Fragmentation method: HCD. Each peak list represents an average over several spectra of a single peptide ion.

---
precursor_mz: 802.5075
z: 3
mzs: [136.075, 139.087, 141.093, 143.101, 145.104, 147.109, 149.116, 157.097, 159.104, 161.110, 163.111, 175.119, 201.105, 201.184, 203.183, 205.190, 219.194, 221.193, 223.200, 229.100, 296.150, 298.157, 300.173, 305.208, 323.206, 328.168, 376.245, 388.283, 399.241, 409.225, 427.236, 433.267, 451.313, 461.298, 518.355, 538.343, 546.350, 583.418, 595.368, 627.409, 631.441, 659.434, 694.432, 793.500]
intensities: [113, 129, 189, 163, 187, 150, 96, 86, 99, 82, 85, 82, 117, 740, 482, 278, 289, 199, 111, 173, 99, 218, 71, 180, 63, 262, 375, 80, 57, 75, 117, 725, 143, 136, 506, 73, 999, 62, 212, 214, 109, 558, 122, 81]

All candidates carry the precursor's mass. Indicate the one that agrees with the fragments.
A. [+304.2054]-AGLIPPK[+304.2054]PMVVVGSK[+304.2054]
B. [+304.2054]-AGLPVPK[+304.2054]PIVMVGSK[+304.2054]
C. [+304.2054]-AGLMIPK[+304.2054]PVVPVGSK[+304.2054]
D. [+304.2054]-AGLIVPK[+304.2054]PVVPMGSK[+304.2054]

[+304.2054]-AGLIPPK[+304.2054]PMVVVGSK[+304.2054], candidate A.

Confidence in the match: 0.99
Annotated peaks: y1 at 451.313; y2 at 538.343; y3 at 595.368; y4 at 694.432; y5 at 793.500; b1 at 376.245; b2 at 433.267; b3 at 546.350; b4 at 659.434; a3 at 518.355; a4 at 631.441; internal VG at 157.097; internal PM-CO at 201.105; internal PM at 229.100; internal PMV at 328.168; internal PMVV at 427.236; internal PPK[+304.2054] at 627.409; whole tag at 305.208